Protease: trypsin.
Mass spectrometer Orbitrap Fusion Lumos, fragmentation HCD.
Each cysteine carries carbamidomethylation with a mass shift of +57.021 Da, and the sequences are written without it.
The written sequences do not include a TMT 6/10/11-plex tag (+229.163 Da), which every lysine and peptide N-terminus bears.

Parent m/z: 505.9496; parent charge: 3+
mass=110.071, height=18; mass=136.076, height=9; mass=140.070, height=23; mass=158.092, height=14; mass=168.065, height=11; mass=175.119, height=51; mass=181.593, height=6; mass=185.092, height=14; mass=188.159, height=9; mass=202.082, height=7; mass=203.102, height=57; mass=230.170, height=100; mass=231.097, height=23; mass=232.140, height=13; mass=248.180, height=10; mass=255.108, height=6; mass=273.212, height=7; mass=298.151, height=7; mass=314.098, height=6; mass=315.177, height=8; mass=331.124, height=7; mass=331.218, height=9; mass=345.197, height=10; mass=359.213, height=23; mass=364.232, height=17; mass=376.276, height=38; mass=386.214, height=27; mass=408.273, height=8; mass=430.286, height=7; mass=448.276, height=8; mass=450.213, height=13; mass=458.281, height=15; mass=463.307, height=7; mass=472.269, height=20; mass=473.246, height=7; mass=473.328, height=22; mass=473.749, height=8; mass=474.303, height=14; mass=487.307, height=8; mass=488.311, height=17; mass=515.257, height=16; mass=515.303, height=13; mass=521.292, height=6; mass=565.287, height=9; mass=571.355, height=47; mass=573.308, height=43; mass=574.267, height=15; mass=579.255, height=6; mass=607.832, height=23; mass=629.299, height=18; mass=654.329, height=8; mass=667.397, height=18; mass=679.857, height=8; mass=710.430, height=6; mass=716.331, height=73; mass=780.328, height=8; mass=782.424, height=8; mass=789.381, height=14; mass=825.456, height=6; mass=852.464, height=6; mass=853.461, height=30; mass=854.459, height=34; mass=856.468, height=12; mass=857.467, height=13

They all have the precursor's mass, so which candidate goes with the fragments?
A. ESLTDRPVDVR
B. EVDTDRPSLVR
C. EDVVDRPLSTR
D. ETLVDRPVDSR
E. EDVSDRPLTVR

(B)

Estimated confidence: 0.99
Fragment matches: {"y1+": 175.119, "y4+": 474.303, "y5+": 571.355, "y6++": 364.232, "y8++": 472.269, "b1+": 359.213, "b2+": 458.281, "b3+": 573.308, "b5+": 789.381, "b6++": 473.246, "b8++": 565.287, "y1-NH3+": 158.092, "y6-NH3+": 710.430, "y7-NH3+": 825.456, "a1+": 331.218, "a2+": 430.286, "tag ion": 230.170, "b6++ iso1": 473.749}